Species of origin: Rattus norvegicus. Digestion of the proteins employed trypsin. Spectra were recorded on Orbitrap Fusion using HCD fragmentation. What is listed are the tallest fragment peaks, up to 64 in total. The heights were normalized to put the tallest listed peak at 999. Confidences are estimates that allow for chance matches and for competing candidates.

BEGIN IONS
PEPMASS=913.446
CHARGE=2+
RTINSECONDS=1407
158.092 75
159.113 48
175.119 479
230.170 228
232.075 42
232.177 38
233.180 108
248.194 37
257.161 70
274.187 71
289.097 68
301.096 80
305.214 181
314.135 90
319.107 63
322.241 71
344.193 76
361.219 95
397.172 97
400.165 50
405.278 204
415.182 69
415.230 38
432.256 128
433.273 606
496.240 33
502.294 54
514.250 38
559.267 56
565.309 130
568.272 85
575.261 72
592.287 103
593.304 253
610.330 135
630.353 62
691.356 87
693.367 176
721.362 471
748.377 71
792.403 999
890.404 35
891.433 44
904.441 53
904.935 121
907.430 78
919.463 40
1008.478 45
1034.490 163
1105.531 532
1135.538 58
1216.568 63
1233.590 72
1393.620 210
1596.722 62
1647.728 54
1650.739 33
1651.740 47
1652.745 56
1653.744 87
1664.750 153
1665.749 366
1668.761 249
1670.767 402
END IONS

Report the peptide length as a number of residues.
Residues: 13.

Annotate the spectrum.
175.119 y1 +R
274.187 y2 +V
361.219 y3 +S
432.256 y4 +A
592.287 y5 +C[+57.0215]
691.356 y6 +V
792.403 y7 +T
907.430 y8 +D
1008.478 y9 +T
1105.531 y10 +P
1233.590 y11 +Q
1393.620 y12 +C[+57.0215]
433.273 b1 +[+304.2071]-Q
593.304 b2 +C[+57.0215]
721.362 b3 +Q
919.463 b5 +PT
1034.490 b6 +D
1135.538 b7 +T
158.092 y1-NH3
257.161 y2-NH3
344.193 y3-NH3
415.230 y4-NH3
575.261 y5-NH3
890.404 y8-NH3
1216.568 y11-NH3
405.278 a1
565.309 a2
693.367 a3
904.441 parent-H2O(2+)
904.935 parent-NH3(2+)
232.075 internal C[+57.0215]A
289.097 internal C[+57.0215]Q
301.096 internal C[+57.0215]AS-H2O
314.135 internal PTD
319.107 internal C[+57.0215]AS
415.182 internal PTDT
514.250 internal PTDTV
305.214 intact tag

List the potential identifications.
[+304.2071]-QC[+57.0215]QPTDTVC[+57.0215]ASVR
Match probability: 0.99

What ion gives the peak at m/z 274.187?
What appears at m/z 274.187 is y2, namely the last 2 residues (VR), charge 1+.

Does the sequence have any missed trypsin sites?
Missed sites: 0.

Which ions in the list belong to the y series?
y1, y2, y3, y4, y5, y6, y7, y8, y9, y10, y11 and y12.